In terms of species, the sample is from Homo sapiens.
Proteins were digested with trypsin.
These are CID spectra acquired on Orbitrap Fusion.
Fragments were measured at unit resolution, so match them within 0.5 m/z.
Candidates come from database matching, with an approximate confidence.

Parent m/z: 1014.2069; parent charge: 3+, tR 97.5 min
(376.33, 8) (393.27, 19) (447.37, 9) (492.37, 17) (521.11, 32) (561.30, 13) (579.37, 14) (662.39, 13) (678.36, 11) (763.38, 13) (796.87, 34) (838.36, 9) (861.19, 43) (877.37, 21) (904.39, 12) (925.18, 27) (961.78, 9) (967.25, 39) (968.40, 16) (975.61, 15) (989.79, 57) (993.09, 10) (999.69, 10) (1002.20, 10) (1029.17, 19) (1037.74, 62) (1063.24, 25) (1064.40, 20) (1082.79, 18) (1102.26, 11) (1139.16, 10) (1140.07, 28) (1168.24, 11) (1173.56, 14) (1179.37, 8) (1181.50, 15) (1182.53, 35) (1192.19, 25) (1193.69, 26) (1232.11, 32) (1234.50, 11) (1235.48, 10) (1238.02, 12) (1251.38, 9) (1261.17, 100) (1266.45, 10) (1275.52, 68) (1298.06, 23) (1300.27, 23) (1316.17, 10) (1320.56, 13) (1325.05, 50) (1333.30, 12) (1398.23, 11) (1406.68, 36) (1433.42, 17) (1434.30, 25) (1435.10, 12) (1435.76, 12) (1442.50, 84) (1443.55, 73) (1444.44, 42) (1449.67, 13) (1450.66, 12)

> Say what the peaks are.
mz,ion
662.39,y4
763.38,y5
877.37,y6
1063.24,y7
1192.19,y8
1320.56,y9
1449.67,y10
1037.74,y14^2+
1102.26,y15^2+
1182.53,y16^2+
1275.52,y18^2+
1325.05,y19^2+
678.36,b4
838.36,b5
967.25,b6
1234.50,b9
796.87,b10^2+
861.19,b11^2+
925.18,b12^2+
989.79,b13^2+
1082.79,b14^2+
1333.30,b19^2+
561.30,y3 or b8^2+
968.40,b6 M+1
1064.40,y7 M+1
1235.48,b9 M+1
1450.66,y10 M+1

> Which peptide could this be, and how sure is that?
(+229.16)-YVSVC(+57.02)EGPLK(+229.16)EQEWNTTNAK(+229.16)
Conf.: confident, 99%
Competing matches: none

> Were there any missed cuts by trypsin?
1 in total, after K10.